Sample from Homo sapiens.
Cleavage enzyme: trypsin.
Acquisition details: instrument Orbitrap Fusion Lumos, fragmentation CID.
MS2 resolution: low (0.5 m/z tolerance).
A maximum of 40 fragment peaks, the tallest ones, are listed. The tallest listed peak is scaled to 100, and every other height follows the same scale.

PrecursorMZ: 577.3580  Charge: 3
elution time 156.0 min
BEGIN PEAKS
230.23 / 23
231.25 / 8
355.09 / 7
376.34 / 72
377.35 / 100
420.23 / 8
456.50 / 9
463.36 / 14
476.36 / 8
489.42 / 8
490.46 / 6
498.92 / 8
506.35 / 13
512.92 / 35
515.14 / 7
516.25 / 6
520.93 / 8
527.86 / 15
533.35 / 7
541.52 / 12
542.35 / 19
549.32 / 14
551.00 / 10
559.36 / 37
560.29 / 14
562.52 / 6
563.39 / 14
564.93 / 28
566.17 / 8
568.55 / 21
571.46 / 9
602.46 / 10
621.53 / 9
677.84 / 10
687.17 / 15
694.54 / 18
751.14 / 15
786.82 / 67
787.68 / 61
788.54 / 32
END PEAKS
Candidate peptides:
- [TMT6plex]-LFVLFGAEILK[TMT6plex] + a sodium ion in place of a proton (+21.982 Da) (site open), 90%
Species: Homo sapiens
Neutral mass: 1729.052 Da
Marked peaks: 376.34 y1; 602.46 y3; 377.35 y4^2; 515.14 y7^2; 694.54 y10^2; 564.93 b8^2; 677.84 b10^2; 562.52 y8-H2O^2